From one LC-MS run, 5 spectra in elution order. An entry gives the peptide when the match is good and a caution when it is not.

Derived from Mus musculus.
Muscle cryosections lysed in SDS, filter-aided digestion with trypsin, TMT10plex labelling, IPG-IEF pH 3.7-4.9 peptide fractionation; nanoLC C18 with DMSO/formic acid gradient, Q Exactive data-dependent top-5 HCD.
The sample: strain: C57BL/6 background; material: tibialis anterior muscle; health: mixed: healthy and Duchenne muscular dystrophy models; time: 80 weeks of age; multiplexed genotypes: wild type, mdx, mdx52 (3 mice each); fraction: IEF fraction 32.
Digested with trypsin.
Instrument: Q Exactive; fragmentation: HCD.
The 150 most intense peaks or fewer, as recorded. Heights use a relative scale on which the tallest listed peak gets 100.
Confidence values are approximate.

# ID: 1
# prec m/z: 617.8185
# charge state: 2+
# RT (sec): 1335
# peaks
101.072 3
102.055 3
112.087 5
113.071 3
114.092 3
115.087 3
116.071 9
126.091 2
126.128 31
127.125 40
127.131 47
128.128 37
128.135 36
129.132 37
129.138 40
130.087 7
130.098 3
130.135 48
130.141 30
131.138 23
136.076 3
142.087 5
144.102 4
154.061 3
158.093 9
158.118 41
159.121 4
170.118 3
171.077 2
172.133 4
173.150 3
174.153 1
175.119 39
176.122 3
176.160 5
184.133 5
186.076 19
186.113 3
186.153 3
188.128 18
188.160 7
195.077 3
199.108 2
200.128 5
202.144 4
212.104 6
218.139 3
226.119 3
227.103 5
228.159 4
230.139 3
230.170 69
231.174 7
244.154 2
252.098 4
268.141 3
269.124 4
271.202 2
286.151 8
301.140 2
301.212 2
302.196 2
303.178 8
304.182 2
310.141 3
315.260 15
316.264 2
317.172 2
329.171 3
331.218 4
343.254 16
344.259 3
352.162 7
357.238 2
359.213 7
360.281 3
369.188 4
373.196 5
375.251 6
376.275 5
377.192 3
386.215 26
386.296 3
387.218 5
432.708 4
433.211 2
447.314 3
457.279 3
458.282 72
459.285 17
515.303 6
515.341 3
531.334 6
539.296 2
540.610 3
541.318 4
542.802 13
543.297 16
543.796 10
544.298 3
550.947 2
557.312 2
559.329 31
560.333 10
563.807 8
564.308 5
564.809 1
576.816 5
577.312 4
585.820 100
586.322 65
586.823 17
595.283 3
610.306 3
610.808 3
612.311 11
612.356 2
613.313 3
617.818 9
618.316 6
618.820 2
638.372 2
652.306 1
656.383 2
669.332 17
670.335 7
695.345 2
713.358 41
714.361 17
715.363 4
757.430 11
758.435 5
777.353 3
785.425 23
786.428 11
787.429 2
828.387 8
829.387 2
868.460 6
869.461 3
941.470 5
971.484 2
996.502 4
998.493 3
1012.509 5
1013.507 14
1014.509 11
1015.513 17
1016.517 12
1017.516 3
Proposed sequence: no peptide assigned

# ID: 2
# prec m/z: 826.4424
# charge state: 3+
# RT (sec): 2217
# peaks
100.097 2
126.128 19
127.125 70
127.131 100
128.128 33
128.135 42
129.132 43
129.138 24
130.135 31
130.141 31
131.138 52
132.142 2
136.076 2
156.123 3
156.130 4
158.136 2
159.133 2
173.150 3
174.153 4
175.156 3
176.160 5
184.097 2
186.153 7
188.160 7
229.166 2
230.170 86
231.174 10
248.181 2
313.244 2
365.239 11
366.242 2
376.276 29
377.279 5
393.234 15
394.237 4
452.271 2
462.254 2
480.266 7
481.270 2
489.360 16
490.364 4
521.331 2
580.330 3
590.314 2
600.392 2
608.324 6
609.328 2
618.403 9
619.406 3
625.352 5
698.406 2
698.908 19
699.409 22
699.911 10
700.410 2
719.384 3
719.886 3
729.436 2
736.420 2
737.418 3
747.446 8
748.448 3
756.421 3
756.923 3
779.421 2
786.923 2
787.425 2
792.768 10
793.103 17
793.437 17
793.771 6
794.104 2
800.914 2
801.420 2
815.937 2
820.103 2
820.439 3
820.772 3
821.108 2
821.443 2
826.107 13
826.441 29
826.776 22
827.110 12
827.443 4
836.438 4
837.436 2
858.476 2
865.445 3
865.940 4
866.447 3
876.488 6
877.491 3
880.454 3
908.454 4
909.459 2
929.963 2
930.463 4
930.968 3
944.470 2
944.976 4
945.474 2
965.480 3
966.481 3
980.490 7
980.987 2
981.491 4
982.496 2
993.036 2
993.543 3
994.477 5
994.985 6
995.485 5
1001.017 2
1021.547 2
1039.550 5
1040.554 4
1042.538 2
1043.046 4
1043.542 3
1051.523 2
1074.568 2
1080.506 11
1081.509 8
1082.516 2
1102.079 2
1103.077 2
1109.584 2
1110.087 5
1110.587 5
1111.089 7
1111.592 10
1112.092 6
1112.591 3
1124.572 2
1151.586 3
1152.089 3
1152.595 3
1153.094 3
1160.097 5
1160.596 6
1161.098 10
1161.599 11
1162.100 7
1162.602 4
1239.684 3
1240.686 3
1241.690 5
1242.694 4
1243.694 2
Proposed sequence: not identified

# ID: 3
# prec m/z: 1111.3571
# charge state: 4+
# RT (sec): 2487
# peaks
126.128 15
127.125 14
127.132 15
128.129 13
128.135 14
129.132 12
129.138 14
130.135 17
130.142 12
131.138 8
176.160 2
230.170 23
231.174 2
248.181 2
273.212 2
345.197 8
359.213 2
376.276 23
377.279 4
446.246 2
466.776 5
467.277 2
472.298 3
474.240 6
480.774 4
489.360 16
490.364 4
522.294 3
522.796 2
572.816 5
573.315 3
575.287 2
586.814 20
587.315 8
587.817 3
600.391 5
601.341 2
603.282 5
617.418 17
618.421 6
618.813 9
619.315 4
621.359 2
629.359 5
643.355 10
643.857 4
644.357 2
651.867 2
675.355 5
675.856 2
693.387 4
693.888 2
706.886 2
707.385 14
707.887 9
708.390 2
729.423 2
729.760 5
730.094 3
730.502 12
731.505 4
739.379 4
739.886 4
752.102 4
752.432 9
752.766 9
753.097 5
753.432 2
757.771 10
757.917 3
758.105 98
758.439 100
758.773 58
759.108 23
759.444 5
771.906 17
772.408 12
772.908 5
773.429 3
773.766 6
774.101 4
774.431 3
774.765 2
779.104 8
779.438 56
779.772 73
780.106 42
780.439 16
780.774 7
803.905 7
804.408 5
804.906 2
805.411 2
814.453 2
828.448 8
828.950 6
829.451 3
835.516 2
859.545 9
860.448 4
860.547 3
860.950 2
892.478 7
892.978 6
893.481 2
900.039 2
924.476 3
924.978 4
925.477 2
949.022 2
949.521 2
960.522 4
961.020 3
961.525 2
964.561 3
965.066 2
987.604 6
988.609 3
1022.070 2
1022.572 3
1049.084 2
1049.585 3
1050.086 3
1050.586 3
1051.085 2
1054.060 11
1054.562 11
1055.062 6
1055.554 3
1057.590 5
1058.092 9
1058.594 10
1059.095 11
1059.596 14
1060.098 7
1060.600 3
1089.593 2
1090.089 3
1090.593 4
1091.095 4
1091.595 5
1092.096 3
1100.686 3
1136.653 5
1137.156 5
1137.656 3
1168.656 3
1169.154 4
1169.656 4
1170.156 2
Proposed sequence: not identified

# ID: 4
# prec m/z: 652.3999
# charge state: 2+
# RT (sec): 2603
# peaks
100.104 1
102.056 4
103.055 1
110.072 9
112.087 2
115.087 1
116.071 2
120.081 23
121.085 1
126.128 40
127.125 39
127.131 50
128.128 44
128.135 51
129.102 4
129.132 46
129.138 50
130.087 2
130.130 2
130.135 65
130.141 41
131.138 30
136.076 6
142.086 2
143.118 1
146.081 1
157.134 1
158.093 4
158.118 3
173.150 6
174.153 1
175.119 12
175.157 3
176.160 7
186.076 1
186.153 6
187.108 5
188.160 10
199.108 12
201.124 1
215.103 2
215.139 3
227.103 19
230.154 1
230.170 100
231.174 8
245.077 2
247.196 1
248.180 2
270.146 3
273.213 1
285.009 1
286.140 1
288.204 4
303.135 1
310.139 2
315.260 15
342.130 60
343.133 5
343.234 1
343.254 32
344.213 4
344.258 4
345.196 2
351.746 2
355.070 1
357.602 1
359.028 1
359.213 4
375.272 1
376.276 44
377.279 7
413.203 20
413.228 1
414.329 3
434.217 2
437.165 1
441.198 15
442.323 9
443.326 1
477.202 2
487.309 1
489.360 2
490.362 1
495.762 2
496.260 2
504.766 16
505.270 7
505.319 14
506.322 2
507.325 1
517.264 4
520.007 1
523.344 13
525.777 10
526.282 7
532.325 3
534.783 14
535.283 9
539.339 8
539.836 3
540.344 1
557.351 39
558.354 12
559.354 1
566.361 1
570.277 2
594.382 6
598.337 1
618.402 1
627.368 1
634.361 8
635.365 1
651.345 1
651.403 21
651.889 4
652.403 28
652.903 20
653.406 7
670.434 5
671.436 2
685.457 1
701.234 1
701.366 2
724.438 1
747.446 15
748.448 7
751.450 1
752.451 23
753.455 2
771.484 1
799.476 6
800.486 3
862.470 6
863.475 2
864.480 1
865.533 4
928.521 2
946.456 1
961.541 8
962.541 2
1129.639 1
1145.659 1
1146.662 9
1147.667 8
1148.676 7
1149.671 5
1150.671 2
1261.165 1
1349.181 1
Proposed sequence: [TMT6plex]-LVDIEEK[TMT6plex]
Conf.: good
Molecular formula: C53[13C]8H104N10[15N]2O18
Precursor mass error: +4.0 ppm
Residues the ladder does not order: none
Labelled peaks: [(102.056, "imm E"), (126.128, "reporter"), (127.125, "reporter"), (127.131, "reporter"), (128.128, "reporter"), (128.135, "reporter"), (129.132, "reporter"), (129.138, "reporter"), (130.130, "reporter"), (130.135, "reporter"), (130.141, "reporter"), (131.138, "reporter"), (230.170, "whole tag"), (231.174, "whole tag M+1"), (315.260, "a1"), (343.254, "b1"), (344.258, "b1 M+1"), (376.276, "y1"), (377.279, "y1 M+1"), (414.329, "a2"), (442.323, "b2"), (443.326, "b2 M+1"), (487.309, "y2-H2O"), (505.319, "y2"), (506.322, "y2 M+1"), (507.325, "y2 M+2"), (539.339, "b3-H2O"), (540.344, "b3-H2O M+1"), (557.351, "b3"), (558.354, "b3 M+1"), (559.354, "b3 M+2"), (634.361, "y3"), (635.365, "y3 M+1"), (670.434, "b4"), (671.436, "b4 M+1"), (747.446, "y4"), (748.448, "y4 M+1"), (771.484, "a5"), (799.476, "b5"), (800.486, "b5 M+1"), (862.470, "y5"), (863.475, "y5 M+1"), (864.480, "y5 M+2"), (928.521, "b6"), (961.541, "y6"), (962.541, "y6 M+1")]

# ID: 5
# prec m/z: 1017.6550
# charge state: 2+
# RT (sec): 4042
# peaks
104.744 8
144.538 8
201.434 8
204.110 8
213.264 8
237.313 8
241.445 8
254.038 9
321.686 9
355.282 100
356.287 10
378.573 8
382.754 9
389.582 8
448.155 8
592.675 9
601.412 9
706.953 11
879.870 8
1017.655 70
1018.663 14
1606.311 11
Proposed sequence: no confident match